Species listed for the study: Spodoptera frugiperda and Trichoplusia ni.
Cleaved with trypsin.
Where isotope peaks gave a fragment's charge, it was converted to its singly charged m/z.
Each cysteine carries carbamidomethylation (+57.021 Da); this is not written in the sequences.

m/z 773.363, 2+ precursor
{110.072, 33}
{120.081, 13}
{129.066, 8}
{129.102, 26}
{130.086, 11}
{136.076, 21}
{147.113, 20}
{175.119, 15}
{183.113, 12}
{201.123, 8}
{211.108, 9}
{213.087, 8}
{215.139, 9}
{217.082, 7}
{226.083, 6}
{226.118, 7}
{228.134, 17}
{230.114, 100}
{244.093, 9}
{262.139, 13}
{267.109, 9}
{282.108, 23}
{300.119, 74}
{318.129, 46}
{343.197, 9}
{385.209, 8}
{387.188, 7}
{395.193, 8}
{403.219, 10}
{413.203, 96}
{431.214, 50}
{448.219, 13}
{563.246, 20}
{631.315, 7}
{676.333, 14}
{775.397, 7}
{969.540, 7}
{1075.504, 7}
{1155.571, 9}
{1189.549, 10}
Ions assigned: y_1 = 147.113 | y_2 = 262.139 | y_3 = 448.219 | y_4 = 563.246 | y_5 = 676.333 | y_6 = 775.397 | y_9 = 1075.504 | y_10 = 1189.549 | b_2 = 228.134 | y_1-H2O = 129.102 | y_1-NH3 = 130.086 | b_2-NH3 = 211.108
Top candidate: LNENGDQVIDWDK (prob. 99%)
Share of listed intensity explained: 21%; Bond coverage: 9 of 12; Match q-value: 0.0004; Precursor neutral mass: 1544.711 Da